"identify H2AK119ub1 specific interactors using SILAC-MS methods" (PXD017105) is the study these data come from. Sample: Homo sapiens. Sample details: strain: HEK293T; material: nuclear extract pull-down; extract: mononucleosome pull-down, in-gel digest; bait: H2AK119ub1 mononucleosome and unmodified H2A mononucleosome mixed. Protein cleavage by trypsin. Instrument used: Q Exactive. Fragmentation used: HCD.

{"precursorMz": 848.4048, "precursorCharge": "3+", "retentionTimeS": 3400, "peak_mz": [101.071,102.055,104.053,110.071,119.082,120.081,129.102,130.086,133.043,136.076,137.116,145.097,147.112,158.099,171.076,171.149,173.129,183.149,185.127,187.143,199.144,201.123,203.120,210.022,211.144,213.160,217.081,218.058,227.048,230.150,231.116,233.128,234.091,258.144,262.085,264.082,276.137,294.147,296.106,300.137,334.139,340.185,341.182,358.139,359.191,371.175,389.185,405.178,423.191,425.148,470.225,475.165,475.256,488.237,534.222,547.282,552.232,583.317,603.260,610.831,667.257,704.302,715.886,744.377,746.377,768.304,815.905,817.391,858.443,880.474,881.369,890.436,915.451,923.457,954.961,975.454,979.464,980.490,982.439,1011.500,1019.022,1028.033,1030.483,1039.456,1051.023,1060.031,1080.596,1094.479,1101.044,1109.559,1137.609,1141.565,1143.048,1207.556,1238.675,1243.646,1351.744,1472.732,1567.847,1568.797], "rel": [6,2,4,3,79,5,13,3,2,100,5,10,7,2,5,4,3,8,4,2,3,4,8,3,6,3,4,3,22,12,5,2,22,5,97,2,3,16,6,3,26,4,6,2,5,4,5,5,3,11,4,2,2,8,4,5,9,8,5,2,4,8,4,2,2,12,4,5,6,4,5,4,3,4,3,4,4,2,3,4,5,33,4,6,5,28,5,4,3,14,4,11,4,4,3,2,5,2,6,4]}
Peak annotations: y1 +K 147.112 | y2 +M[Oxidation] 294.147 | y3 +E 423.191 | y4 +E 552.232 | y5 +D 667.257 | y6 +T 768.304 | y8 +TI 982.439 | y9 +G 1039.456 | y16^2 890.436 | y17^2 +E 954.961 | y18^2 +L 1011.500 | y19^2 +P 1060.031 | y20^2 +Y 1141.565 | b2 +TC[Carbamidomethyl] 262.085 | b3 +Y 425.148 | y1-18 129.102 | y1-17 130.086 | y2-64 230.150 | y2-18 276.137 | y3-64 359.191 | y3-18 405.178 | y4-64 488.237 | y4-18 534.222 | y5-64 603.260 | y7-64 817.391 | y9-64 975.454 | y16-64^2 858.443 | y19-64^2 1028.033 | y19-18^2 1051.023 | y20-64^2 1109.559 | a2 234.091 | int. SL-28 173.129 | int. PL-28 183.149 | int. SL 201.123 | int. PL 211.144 | int. ES 217.081 | int. SLG 258.144 | int. PLE 340.185 | int. TDEE 475.165 | int. PLESR 583.317 | Imm-E 102.055 | Imm-M 104.053 | Imm-C(cam) 133.043 | Imm-Y 136.076
Proposed peptide: TC[Carbamidomethyl]YPLESRPSLSLGTITDEEM[Oxidation]K
Match probability: 0.99
Modified residues: carbamidomethylation on C2 and oxidation on M21
Monoisotopic mass: 2542.1931 Da
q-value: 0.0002
Protein: Nuclear mitotic apparatus protein 1 (NUMA1, Q14980)
Protein positions: 1936-1957
Precursor neutral mass: 2542.193 Da